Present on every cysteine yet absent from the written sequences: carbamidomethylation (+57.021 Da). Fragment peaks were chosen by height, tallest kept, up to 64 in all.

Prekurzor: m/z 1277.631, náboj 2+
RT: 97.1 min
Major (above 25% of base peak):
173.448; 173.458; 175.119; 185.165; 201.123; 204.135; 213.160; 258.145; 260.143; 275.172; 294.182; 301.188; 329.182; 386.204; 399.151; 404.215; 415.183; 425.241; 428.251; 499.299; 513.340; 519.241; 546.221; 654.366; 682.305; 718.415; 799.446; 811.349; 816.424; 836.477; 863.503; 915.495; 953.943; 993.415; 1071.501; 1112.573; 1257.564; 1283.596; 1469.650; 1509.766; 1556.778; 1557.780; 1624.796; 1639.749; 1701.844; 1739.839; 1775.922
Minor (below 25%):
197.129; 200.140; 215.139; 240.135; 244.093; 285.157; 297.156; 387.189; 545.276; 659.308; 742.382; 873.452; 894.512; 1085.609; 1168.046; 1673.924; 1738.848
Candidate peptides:
1. LVGTGIMKDGLPDGEFIEYDEAGK: high
Modifications: none
Formula: C113H176N26O39S
Matched intensity: 40%
Bond coverage: 12 of 23
Source protein: MORN repeat protein (HMPREF0397_1393, D5RDV8)
Organism: Fusobacterium nucleatum
Measured neutral mass: 2553.247 Da
Interpreted peaks: a2 at 185.165 | y2 at 204.135 | b2 at 213.160 | y3-NH3 at 258.145 | y3 at 275.172 | internal GTGI at 329.182 | y4-H2O at 386.204 | y4-NH3 at 387.189 | internal PDGE at 399.151 | y4 at 404.215 | b5 at 428.251 | y5 at 519.241 | internal PDGEF at 546.221 | b7-H2O at 654.366 | internal PDGEFI at 659.308 | y6 at 682.305 | b15++ at 742.382 | y7 at 811.349 | b9 at 915.495 | y9 at 1071.501 | b11 at 1085.609 | y11 at 1257.564 | y13 at 1469.650 | y15 at 1639.749

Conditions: Sample: Fusobacterium nucleatum subsp. nucleatum ATCC 23726. Experimental condition: strain: ATCC 23726; material: cells; genome: NZ_CP028109.1. Digestion enzyme: trypsin. For these measurements the instrument was Orbitrap Fusion and fragmentation was done by HCD.